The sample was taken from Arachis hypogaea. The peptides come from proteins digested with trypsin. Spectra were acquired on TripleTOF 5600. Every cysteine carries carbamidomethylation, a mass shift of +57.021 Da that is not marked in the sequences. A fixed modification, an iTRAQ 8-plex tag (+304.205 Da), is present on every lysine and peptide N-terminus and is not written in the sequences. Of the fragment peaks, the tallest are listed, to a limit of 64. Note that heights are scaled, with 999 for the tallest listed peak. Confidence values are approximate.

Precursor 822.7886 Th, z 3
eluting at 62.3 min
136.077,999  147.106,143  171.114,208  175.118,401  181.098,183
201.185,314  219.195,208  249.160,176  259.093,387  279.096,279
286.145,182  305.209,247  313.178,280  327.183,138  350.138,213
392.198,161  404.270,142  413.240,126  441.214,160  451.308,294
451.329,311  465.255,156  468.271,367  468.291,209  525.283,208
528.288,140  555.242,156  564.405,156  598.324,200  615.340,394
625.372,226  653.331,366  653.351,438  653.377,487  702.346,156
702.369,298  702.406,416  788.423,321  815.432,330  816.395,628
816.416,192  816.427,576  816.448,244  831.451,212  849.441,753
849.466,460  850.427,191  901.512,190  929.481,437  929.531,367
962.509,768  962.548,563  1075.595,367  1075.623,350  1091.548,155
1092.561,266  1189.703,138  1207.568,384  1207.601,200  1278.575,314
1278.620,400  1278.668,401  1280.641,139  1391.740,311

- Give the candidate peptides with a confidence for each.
  YGQYLYDALILFSPTIER
Match confidence: confident

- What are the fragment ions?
  immonium Y: 136.08
y16-18^2+: 962.51
y7: 849.44
y8: 962.55
b3: 653.35
b5: 929.48
y1: 175.12
b8: 1278.62
y5: 615.34
b1: 468.27
y9: 1075.62
a4: 788.42
b9: 1391.74
y6: 702.37
b6: 1092.56
intact tag: 305.21
a3: 625.37
y7-18: 831.45
y5-17: 598.32
b7: 1207.60
b4: 816.42
y2-18: 286.15
internal YLYD: 555.24
internal DALI: 413.24

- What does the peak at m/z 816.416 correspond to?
  The peak at m/z 816.416 is assigned to b4, which represents the first 4 residues (YGQY), charge 1+.

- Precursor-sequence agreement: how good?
  Referenced to the computed m/z of 822.7789, the error is +11.8 ppm.

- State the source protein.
  Dolichyl-diphosphooligosaccharide--protein glycosyltransferase 48 kDa subunit (Ahy_B03g068147, A0A445A8R7), residues 72 to 89.

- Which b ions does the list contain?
  b1, b3, b4, b5, b6, b7, b8 and b9.